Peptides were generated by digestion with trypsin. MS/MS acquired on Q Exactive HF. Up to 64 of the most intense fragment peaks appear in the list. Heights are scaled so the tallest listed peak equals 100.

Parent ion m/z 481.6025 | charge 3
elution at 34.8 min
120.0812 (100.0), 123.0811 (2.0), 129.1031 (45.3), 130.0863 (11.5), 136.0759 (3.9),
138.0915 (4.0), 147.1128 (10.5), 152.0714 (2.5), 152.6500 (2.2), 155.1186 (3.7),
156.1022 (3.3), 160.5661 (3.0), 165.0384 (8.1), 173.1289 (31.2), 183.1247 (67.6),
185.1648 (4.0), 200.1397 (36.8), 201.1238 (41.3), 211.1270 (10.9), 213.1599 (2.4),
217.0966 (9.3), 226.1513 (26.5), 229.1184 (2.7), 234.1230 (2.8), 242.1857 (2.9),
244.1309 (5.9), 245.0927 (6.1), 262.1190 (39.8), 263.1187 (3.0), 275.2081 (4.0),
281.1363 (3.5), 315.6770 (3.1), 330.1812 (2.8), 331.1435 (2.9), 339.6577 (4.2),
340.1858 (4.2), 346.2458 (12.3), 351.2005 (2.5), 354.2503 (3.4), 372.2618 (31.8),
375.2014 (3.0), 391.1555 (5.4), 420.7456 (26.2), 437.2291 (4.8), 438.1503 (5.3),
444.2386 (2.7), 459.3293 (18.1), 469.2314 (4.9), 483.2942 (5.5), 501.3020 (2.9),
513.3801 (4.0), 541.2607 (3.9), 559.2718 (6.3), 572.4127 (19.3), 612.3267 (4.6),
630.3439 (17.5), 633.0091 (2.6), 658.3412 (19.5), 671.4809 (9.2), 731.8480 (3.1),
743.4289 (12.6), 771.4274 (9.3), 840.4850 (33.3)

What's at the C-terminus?
Lysine [K].

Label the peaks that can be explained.
* 120.0812 = imm F
* 129.1031 = y(1)-18
* 201.1238 = a(2)
* 840.4850 = y(7)
* 372.2618 = y(3)
* 420.7456 = y(7)^2+
* 630.3439 = y(5)
* 743.4289 = y(6)
* 130.0863 = y(1)-17
* 147.1128 = y(1)
* 483.2942 = y(4)-18
* 469.2314 = internal PIEE
* 340.1858 = internal PIE
* 275.2081 = y(2)
* 354.2503 = y(3)-18
* 315.6770 = y(5)^2+
* 375.2014 = internal FNL
* 501.3020 = y(4)
* 229.1184 = b(2)

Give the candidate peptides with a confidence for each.
EVFNLPIEEPKK
Confidence in the match: confident, 99%
Not ruled out: nothing close

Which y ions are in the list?
y1, y2, y3, y4, y5, y6 and y7.

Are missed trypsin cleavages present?
Yes: after K11 (1 in all).